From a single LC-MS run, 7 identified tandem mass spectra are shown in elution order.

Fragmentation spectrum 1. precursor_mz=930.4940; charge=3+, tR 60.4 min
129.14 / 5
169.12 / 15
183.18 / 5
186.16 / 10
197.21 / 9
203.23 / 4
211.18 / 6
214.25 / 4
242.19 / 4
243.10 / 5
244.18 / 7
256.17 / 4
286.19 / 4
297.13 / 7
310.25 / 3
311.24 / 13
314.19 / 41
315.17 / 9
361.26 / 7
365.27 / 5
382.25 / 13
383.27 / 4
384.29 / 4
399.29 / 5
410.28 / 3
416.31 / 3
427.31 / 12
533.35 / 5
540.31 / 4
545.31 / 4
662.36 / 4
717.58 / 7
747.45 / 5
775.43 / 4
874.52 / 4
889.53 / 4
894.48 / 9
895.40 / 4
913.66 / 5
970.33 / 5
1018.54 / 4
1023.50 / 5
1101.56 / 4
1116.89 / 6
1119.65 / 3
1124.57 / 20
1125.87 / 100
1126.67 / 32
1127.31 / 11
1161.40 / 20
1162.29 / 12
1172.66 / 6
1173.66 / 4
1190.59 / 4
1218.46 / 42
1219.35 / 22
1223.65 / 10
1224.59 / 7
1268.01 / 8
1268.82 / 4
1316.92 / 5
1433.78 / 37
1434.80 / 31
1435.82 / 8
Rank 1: SAPVNAPTLIRPLPEETEVLEGDSVR
Probability correct: 90%
Theoretical neutral mass: 2788.4607 Da
Taxon: Exaiptasia diaphana
Precursor neutral mass: 2788.460 Da
Termini: one end was not made by the enzyme
Residues whose order the peaks leave open: S1-P3, P7-L9, R11-T17, G22-D23, S24-R26
Ions assigned:
129.14 / 5 [none]
169.12 / 15 [none]
183.18 / 5 [none]
186.16 / 10 [none]
197.21 / 9 [none]
203.23 / 4 [none]
211.18 / 6 [none]
214.25 / 4 [none]
242.19 / 4 [none]
243.10 / 5 [none]
244.18 / 7 [none]
256.17 / 4 [none]
286.19 / 4 [none]
297.13 / 7 [none]
310.25 / 3 [none]
311.24 / 13 [none]
314.19 / 41 [none]
315.17 / 9 [none]
361.26 / 7 [y3]
365.27 / 5 [none]
382.25 / 13 [none]
383.27 / 4 [none]
384.29 / 4 [none]
399.29 / 5 [none]
410.28 / 3 [none]
416.31 / 3 [none]
427.31 / 12 [none]
533.35 / 5 [y5]
540.31 / 4 [b6]
545.31 / 4 [none]
662.36 / 4 [y6]
717.58 / 7 [none]
747.45 / 5 [none]
775.43 / 4 [y7]
874.52 / 4 [y8]
889.53 / 4 [none]
894.48 / 9 [b17^2]
895.40 / 4 [none]
913.66 / 5 [y16^2]
970.33 / 5 [y17^2]
1018.54 / 4 [none]
1023.50 / 5 [none]
1101.56 / 4 [none]
1116.89 / 6 [none]
1119.65 / 3 [none]
1124.57 / 20 [none]
1125.87 / 100 [y20^2]
1126.67 / 32 [none]
1127.31 / 11 [none]
1161.40 / 20 [y21^2]
1162.29 / 12 [none]
1172.66 / 6 [none]
1173.66 / 4 [none]
1190.59 / 4 [none]
1218.46 / 42 [y22^2]
1219.35 / 22 [none]
1223.65 / 10 [none]
1224.59 / 7 [none]
1268.01 / 8 [y23^2]
1268.82 / 4 [none]
1316.92 / 5 [none]
1433.78 / 37 [none]
1434.80 / 31 [none]
1435.82 / 8 [none]

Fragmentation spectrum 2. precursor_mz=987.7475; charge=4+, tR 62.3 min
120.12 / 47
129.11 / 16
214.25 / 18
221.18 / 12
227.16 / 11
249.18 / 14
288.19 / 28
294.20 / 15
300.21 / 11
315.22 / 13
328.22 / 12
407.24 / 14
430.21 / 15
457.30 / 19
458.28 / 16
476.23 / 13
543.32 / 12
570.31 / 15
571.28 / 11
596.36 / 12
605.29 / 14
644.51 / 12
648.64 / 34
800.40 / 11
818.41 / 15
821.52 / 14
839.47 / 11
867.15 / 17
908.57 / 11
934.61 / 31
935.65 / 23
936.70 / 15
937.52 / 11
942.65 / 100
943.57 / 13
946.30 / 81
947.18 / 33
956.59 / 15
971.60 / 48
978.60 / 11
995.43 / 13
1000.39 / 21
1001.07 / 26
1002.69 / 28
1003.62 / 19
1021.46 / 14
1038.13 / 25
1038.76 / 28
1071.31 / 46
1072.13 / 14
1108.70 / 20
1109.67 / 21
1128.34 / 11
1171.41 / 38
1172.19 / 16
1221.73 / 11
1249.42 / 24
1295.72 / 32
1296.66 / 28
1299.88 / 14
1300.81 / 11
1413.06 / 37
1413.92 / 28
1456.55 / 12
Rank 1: GTFTSEGGVLSSPETGVSIHIPQGAIEPNKEQEIYFK with an M+1 precursor
Probability correct: 85%
Competing matches: none of these (15%)
Theoretical neutral mass: 3945.9636 Da
Taxon: Exaiptasia diaphana
Precursor neutral mass: 3946.961 Da (M+1 peak)
Residues whose order the peaks leave open: G1-T4, S5-V9, P13-E14, G16-V17, S18-I19, P22-E27, P28-K30, E31-E33, F36-K37
Ions assigned:
120.12 / 47 [imm(F)]
129.11 / 16 [y1-H2O]
214.25 / 18 [none]
221.18 / 12 [none]
227.16 / 11 [none]
249.18 / 14 [none]
288.19 / 28 [b3-H2O]
294.20 / 15 [y2]
300.21 / 11 [none]
315.22 / 13 [none]
328.22 / 12 [none]
407.24 / 14 [b4]
430.21 / 15 [none]
457.30 / 19 [y3]
458.28 / 16 [none]
476.23 / 13 [b5-H2O]
543.32 / 12 [none]
570.31 / 15 [y4]
571.28 / 11 [none]
596.36 / 12 [none]
605.29 / 14 [b6-H2O]
644.51 / 12 [none]
648.64 / 34 [y10^2]
800.40 / 11 [none]
818.41 / 15 [b9-H2O]
821.52 / 14 [none]
839.47 / 11 [none]
867.15 / 17 [y23^3]
908.57 / 11 [none]
934.61 / 31 [none]
935.65 / 23 [none]
936.70 / 15 [none]
937.52 / 11 [none]
942.65 / 100 [y25^3]
943.57 / 13 [none]
946.30 / 81 [y16^2]
947.18 / 33 [none]
956.59 / 15 [y7]
971.60 / 48 [y26^3]
978.60 / 11 [none]
995.43 / 13 [none]
1000.39 / 21 [y27^3]
1001.07 / 26 [none]
1002.69 / 28 [y17^2]
1003.62 / 19 [none]
1021.46 / 14 [none]
1038.13 / 25 [y28^3]
1038.76 / 28 [none]
1071.31 / 46 [y18^2]
1072.13 / 14 [none]
1108.70 / 20 [none]
1109.67 / 21 [none]
1128.34 / 11 [none]
1171.41 / 38 [y20^2]
1172.19 / 16 [none]
1221.73 / 11 [none]
1249.42 / 24 [y22^2]
1295.72 / 32 [y10]
1296.66 / 28 [y10+i]
1299.88 / 14 [y23^2]
1300.81 / 11 [none]
1413.06 / 37 [y25^2]
1413.92 / 28 [none]
1456.55 / 12 [y26^2]

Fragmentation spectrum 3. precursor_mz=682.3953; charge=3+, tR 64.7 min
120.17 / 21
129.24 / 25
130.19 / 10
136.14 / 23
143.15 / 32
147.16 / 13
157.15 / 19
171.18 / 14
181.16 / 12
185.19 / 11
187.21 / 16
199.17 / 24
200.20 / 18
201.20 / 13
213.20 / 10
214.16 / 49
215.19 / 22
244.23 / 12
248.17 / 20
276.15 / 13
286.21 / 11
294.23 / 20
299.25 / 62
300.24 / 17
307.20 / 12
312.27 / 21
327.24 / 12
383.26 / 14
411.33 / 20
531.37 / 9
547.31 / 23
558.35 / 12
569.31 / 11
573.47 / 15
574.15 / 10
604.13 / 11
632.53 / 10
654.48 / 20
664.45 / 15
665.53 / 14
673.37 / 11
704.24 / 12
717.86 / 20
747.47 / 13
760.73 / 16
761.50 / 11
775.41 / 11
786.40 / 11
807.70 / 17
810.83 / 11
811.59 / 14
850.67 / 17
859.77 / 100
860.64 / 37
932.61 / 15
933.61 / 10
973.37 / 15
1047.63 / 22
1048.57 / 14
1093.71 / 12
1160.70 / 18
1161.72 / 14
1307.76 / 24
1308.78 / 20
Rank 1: VGGIPTLVFLDGKDASLITK with an M+1 precursor
Probability correct: 99%
Theoretical neutral mass: 2043.1616 Da
Taxon: Exaiptasia diaphana
Precursor neutral mass: 2044.164 Da (M+1 peak)
Residues whose order the peaks leave open: P5-T6, G12-K13, A15-L17
Ions assigned:
120.17 / 21 [imm(F)]
129.24 / 25 [a2 or y1-H2O]
130.19 / 10 [none]
136.14 / 23 [none]
143.15 / 32 [none]
147.16 / 13 [y1]
157.15 / 19 [b2]
171.18 / 14 [none]
181.16 / 12 [y3^2]
185.19 / 11 [none]
187.21 / 16 [none]
199.17 / 24 [none]
200.20 / 18 [none]
201.20 / 13 [none]
213.20 / 10 [none]
214.16 / 49 [b3]
215.19 / 22 [none]
244.23 / 12 [none]
248.17 / 20 [y2]
276.15 / 13 [none]
286.21 / 11 [none]
294.23 / 20 [none]
299.25 / 62 [a4]
300.24 / 17 [none]
307.20 / 12 [none]
312.27 / 21 [none]
327.24 / 12 [b4]
383.26 / 14 [none]
411.33 / 20 [none]
531.37 / 9 [none]
547.31 / 23 [none]
558.35 / 12 [none]
569.31 / 11 [none]
573.47 / 15 [none]
574.15 / 10 [none]
604.13 / 11 [none]
632.53 / 10 [y6]
654.48 / 20 [y12^2]
664.45 / 15 [none]
665.53 / 14 [none]
673.37 / 11 [none]
704.24 / 12 [y13^2]
717.86 / 20 [none]
747.47 / 13 [y7]
760.73 / 16 [y14^2]
761.50 / 11 [none]
775.41 / 11 [none]
786.40 / 11 [none]
807.70 / 17 [none]
810.83 / 11 [none]
811.59 / 14 [none]
850.67 / 17 [y16-H2O^2]
859.77 / 100 [y16^2]
860.64 / 37 [none]
932.61 / 15 [y9]
933.61 / 10 [y9+i]
973.37 / 15 [y19^2]
1047.63 / 22 [y10]
1048.57 / 14 [y10+i]
1093.71 / 12 [none]
1160.70 / 18 [y11]
1161.72 / 14 [y11+i]
1307.76 / 24 [y12]
1308.78 / 20 [y12+i]

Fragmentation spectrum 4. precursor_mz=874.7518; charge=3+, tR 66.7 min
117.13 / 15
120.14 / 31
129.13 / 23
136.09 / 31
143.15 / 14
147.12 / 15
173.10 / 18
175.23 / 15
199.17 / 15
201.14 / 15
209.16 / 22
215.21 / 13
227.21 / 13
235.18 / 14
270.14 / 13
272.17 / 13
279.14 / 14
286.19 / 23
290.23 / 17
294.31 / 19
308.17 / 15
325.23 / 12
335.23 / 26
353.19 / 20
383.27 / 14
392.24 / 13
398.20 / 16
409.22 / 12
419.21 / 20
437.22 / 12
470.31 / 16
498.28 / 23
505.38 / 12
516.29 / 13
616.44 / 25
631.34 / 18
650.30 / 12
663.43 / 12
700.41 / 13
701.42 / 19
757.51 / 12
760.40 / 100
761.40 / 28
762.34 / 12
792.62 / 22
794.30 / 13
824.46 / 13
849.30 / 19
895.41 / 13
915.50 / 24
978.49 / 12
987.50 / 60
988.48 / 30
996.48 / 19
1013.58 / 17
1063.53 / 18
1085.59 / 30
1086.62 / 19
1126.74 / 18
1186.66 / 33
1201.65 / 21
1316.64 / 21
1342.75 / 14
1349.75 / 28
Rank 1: EPGSYDYIIINDDLNQAYKDFK with an M+1 precursor
Probability correct: 90%
Theoretical neutral mass: 2620.2333 Da
Precursor neutral mass: 2621.234 Da (M+1 peak)
Residues whose order the peaks leave open: E1-P2, G3-D6, Y7-I8, I10-D13, N15-A17, Y18-K19
Ions assigned:
117.13 / 15 [none]
120.14 / 31 [imm(F)]
129.13 / 23 [y1-H2O]
136.09 / 31 [imm(Y)]
143.15 / 14 [none]
147.12 / 15 [y1]
173.10 / 18 [none]
175.23 / 15 [none]
199.17 / 15 [a2]
201.14 / 15 [none]
209.16 / 22 [b2-H2O]
215.21 / 13 [none]
227.21 / 13 [b2]
235.18 / 14 [none]
270.14 / 13 [none]
272.17 / 13 [none]
279.14 / 14 [none]
286.19 / 23 [none]
290.23 / 17 [none]
294.31 / 19 [y2]
308.17 / 15 [none]
325.23 / 12 [none]
335.23 / 26 [none]
353.19 / 20 [b4-H2O]
383.27 / 14 [none]
392.24 / 13 [y3-NH3]
398.20 / 16 [none]
409.22 / 12 [y3]
419.21 / 20 [none]
437.22 / 12 [none]
470.31 / 16 [none]
498.28 / 23 [none]
505.38 / 12 [none]
516.29 / 13 [b5-H2O]
616.44 / 25 [none]
631.34 / 18 [none]
650.30 / 12 [none]
663.43 / 12 [none]
700.41 / 13 [y5]
701.42 / 19 [none]
757.51 / 12 [none]
760.40 / 100 [none]
761.40 / 28 [none]
762.34 / 12 [none]
792.62 / 22 [y13^2]
794.30 / 13 [b7-H2O]
824.46 / 13 [none]
849.30 / 19 [y14^2]
895.41 / 13 [none]
915.50 / 24 [none]
978.49 / 12 [none]
987.50 / 60 [y16^2]
988.48 / 30 [none]
996.48 / 19 [y8-NH3]
1013.58 / 17 [y8]
1063.53 / 18 [none]
1085.59 / 30 [none]
1086.62 / 19 [none]
1126.74 / 18 [y9]
1186.66 / 33 [none]
1201.65 / 21 [none]
1316.64 / 21 [none]
1342.75 / 14 [none]
1349.75 / 28 [none]

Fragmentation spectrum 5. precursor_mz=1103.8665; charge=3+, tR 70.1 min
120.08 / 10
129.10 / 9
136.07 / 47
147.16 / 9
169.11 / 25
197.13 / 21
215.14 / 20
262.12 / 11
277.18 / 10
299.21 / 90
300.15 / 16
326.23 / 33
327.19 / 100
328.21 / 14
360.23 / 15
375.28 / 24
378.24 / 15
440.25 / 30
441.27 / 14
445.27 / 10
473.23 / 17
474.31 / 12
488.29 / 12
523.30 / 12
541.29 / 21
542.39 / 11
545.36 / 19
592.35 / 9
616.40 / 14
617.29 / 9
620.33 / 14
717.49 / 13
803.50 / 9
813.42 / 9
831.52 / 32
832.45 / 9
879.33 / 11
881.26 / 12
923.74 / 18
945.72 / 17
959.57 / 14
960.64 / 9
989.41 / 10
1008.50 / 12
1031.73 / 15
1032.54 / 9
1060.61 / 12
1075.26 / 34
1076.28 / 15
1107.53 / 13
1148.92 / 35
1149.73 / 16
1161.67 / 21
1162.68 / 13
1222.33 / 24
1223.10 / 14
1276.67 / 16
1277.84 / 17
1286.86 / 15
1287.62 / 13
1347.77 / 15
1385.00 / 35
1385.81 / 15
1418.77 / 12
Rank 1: YYLTPVEFFSGDEVGADAADTTKNTAGILDK with an M+1 precursor
Probability correct: 99%
Theoretical neutral mass: 3307.5772 Da
Taxon: Exaiptasia diaphana
Precursor neutral mass: 3308.578 Da (M+1 peak)
Residues whose order the peaks leave open: P5-V6, G11-D12, V14-D17
Ions assigned:
120.08 / 10 [imm(F)]
129.10 / 9 [y1-H2O]
136.07 / 47 [imm(Y)]
147.16 / 9 [y1]
169.11 / 25 [none]
197.13 / 21 [none]
215.14 / 20 [none]
262.12 / 11 [y2]
277.18 / 10 [none]
299.21 / 90 [a2]
300.15 / 16 [none]
326.23 / 33 [none]
327.19 / 100 [b2]
328.21 / 14 [none]
360.23 / 15 [none]
375.28 / 24 [y3]
378.24 / 15 [none]
440.25 / 30 [b3]
441.27 / 14 [none]
445.27 / 10 [none]
473.23 / 17 [none]
474.31 / 12 [none]
488.29 / 12 [y4]
523.30 / 12 [b4-H2O]
541.29 / 21 [b4]
542.39 / 11 [none]
545.36 / 19 [y5]
592.35 / 9 [none]
616.40 / 14 [y6]
617.29 / 9 [none]
620.33 / 14 [b5-H2O]
717.49 / 13 [y7]
803.50 / 9 [none]
813.42 / 9 [none]
831.52 / 32 [y8]
832.45 / 9 [y8+i]
879.33 / 11 [none]
881.26 / 12 [y18^2]
923.74 / 18 [y27^3]
945.72 / 17 [y19^2]
959.57 / 14 [y9]
960.64 / 9 [y9+i]
989.41 / 10 [none]
1008.50 / 12 [none]
1031.73 / 15 [y21^2]
1032.54 / 9 [none]
1060.61 / 12 [y10]
1075.26 / 34 [y22^2]
1076.28 / 15 [none]
1107.53 / 13 [none]
1148.92 / 35 [y23^2]
1149.73 / 16 [none]
1161.67 / 21 [y11]
1162.68 / 13 [y11+i]
1222.33 / 24 [y24^2]
1223.10 / 14 [none]
1276.67 / 16 [y12]
1277.84 / 17 [none]
1286.86 / 15 [y25^2]
1287.62 / 13 [none]
1347.77 / 15 [y13]
1385.00 / 35 [y27^2]
1385.81 / 15 [none]
1418.77 / 12 [y14]

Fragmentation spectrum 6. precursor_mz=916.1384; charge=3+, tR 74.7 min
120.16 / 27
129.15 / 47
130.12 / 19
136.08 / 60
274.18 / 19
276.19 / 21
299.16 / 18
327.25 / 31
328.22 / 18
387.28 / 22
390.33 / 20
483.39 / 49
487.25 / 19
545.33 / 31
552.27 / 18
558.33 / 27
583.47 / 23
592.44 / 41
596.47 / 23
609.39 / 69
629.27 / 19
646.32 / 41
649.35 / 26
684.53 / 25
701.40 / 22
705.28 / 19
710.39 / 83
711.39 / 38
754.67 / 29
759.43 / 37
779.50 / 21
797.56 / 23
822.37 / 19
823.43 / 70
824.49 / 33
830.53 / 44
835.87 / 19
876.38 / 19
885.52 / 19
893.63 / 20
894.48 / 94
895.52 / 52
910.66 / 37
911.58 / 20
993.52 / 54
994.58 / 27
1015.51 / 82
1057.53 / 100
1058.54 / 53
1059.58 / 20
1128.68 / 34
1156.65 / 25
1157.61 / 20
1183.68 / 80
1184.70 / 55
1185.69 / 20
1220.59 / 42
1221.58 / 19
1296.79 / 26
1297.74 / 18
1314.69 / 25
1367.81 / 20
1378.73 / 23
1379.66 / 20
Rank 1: KVVGVLNSLTGDLAGTYYALTGM[Oxidation]EEK with an M+1 precursor
Probability correct: 99%
Theoretical neutral mass: 2744.3942 Da
Taxon: Exaiptasia diaphana
Precursor neutral mass: 2745.393 Da (M+1 peak)
Residues whose order the peaks leave open: K1-V3, G4-V5, N7-S8, T10-D12, G15-T16, M23-E24, E25-K26
Ions assigned:
120.16 / 27 [none]
129.15 / 47 [y1-H2O]
130.12 / 19 [none]
136.08 / 60 [imm(Y)]
274.18 / 19 [none]
276.19 / 21 [y2]
299.16 / 18 [none]
327.25 / 31 [b3]
328.22 / 18 [none]
387.28 / 22 [y3-H2O]
390.33 / 20 [none]
483.39 / 49 [b5]
487.25 / 19 [none]
545.33 / 31 [none]
552.27 / 18 [y4]
558.33 / 27 [none]
583.47 / 23 [none]
592.44 / 41 [b12^2]
596.47 / 23 [b6]
609.39 / 69 [y5]
629.27 / 19 [none]
646.32 / 41 [none]
649.35 / 26 [b13^2]
684.53 / 25 [b14^2]
701.40 / 22 [none]
705.28 / 19 [none]
710.39 / 83 [y6]
711.39 / 38 [y6+i]
754.67 / 29 [b16-H2O^2]
759.43 / 37 [none]
779.50 / 21 [b8-H2O]
797.56 / 23 [b8]
822.37 / 19 [none]
823.43 / 70 [y7]
824.49 / 33 [y7+i]
830.53 / 44 [none]
835.87 / 19 [none]
876.38 / 19 [y8-H2O]
885.52 / 19 [none]
893.63 / 20 [b9-NH3]
894.48 / 94 [y8]
895.52 / 52 [y8+i]
910.66 / 37 [b9]
911.58 / 20 [b9+i]
993.52 / 54 [none]
994.58 / 27 [none]
1015.51 / 82 [none]
1057.53 / 100 [y9]
1058.54 / 53 [y9+i]
1059.58 / 20 [none]
1128.68 / 34 [none]
1156.65 / 25 [none]
1157.61 / 20 [none]
1183.68 / 80 [b12]
1184.70 / 55 [b12+i]
1185.69 / 20 [none]
1220.59 / 42 [y10]
1221.58 / 19 [y10+i]
1296.79 / 26 [b13]
1297.74 / 18 [b13+i]
1314.69 / 25 [none]
1367.81 / 20 [b14]
1378.73 / 23 [y12]
1379.66 / 20 [y12+i]

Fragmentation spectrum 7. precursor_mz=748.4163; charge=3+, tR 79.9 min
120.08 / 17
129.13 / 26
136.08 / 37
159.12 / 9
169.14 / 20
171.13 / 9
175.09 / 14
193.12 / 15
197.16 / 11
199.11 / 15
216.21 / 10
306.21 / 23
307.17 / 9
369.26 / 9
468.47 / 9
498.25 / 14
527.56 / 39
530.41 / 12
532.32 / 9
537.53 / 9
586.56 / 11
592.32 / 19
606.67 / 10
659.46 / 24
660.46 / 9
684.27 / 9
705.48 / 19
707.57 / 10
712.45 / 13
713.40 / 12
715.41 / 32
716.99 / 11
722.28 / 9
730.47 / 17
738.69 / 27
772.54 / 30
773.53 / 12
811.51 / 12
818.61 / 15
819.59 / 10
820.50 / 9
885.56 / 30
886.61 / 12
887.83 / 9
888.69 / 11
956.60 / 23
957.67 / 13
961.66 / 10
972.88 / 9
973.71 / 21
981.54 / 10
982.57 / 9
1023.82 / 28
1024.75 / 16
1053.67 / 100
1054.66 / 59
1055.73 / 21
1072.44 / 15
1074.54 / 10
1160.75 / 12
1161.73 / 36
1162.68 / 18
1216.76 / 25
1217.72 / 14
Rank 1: VPTGLEDVSKYPALLEELLR with an M+1 precursor
Probability correct: 99%
Theoretical neutral mass: 2241.2256 Da
Taxon: Exaiptasia diaphana
Precursor neutral mass: 2242.227 Da (M+1 peak)
Residues whose order the peaks leave open: T3-L5, E6-D7, S9-K10, E17-L19
Ions assigned:
120.08 / 17 [none]
129.13 / 26 [none]
136.08 / 37 [imm(Y)]
159.12 / 9 [none]
169.14 / 20 [a2]
171.13 / 9 [none]
175.09 / 14 [y1]
193.12 / 15 [none]
197.16 / 11 [b2]
199.11 / 15 [none]
216.21 / 10 [none]
306.21 / 23 [none]
307.17 / 9 [none]
369.26 / 9 [none]
468.47 / 9 [b5]
498.25 / 14 [none]
527.56 / 39 [y9^2]
530.41 / 12 [y4]
532.32 / 9 [none]
537.53 / 9 [none]
586.56 / 11 [none]
592.32 / 19 [none]
606.67 / 10 [none]
659.46 / 24 [y5]
660.46 / 9 [y5+i]
684.27 / 9 [none]
705.48 / 19 [none]
707.57 / 10 [y12-H2O^2]
712.45 / 13 [b7]
713.40 / 12 [none]
715.41 / 32 [y19^3]
716.99 / 11 [none]
722.28 / 9 [none]
730.47 / 17 [none]
738.69 / 27 [none]
772.54 / 30 [y6]
773.53 / 12 [y6+i]
811.51 / 12 [b8]
818.61 / 15 [none]
819.59 / 10 [none]
820.50 / 9 [none]
885.56 / 30 [y7]
886.61 / 12 [y7+i]
887.83 / 9 [none]
888.69 / 11 [none]
956.60 / 23 [y8]
957.67 / 13 [y8+i]
961.66 / 10 [none]
972.88 / 9 [none]
973.71 / 21 [none]
981.54 / 10 [none]
982.57 / 9 [none]
1023.82 / 28 [y18^2]
1024.75 / 16 [none]
1053.67 / 100 [y9]
1054.66 / 59 [y9+i]
1055.73 / 21 [none]
1072.44 / 15 [y19^2]
1074.54 / 10 [none]
1160.75 / 12 [none]
1161.73 / 36 [none]
1162.68 / 18 [none]
1216.76 / 25 [y10]
1217.72 / 14 [y10+i]

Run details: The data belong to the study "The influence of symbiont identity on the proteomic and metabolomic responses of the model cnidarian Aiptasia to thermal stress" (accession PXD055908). This sample is of Exaiptasia diaphana origin. Enzymatic digestion was performed using trypsin. Instrument = Orbitrap Fusion Lumos; fragmentation = HCD. Fragment tolerance: 0.5 m/z.